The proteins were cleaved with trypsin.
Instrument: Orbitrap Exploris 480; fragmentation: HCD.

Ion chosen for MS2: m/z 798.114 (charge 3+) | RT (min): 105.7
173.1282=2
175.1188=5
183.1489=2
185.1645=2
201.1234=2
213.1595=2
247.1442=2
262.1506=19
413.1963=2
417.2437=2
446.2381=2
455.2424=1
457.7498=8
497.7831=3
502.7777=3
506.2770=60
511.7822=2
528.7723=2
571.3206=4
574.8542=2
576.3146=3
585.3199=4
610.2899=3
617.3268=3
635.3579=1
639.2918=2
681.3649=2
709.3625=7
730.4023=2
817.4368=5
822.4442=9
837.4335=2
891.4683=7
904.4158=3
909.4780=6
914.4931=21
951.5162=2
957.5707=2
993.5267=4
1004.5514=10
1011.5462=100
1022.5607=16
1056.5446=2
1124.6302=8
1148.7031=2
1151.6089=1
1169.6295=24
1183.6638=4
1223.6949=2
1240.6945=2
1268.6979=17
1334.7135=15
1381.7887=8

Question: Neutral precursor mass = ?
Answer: First m/z − 1.00728, then × 3: 2391.320 Da.

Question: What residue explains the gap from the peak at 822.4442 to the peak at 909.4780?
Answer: The step is 87.0338; serine (S) has residue mass 87.0320 and matches it.

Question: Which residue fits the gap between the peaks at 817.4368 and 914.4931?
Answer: Observed difference: 97.0563. Matching residue: proline (P). Residue mass: 97.0528.

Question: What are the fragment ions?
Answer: y9 1011.55; y9^2 506.28; b12 1169.63; y8 914.49; b13 1268.70; b11 1022.56; b11-H2O 1004.55; b9 822.44; y10 1124.63; y8^2 457.75; b14 1381.79; b8 709.36; b10-H2O 891.47; b10 909.48; y1 175.12; y7 817.44; b12^2 585.32; y9-H2O 993.53; b11-H2O^2 502.78; y5 617.33; b7 610.29; b12-H2O^2 576.31; y11 1223.69; a8 681.36; b11^2 511.78; internal-FV 247.14; y6 730.40; internal-VI-CO 185.16; y3 417.24; internal-SL 201.12; b10-H2O^2 446.24; internal-VI 213.16; internal-SL-CO 173.13; b12-H2O 1151.61; b10^2 455.24

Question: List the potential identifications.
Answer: ASSLGGHVISIFVLPPSLAELER
Estimated confidence: 0.99

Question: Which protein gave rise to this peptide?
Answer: Guanylate kinase (gmk, A1B908), residues 114 to 136.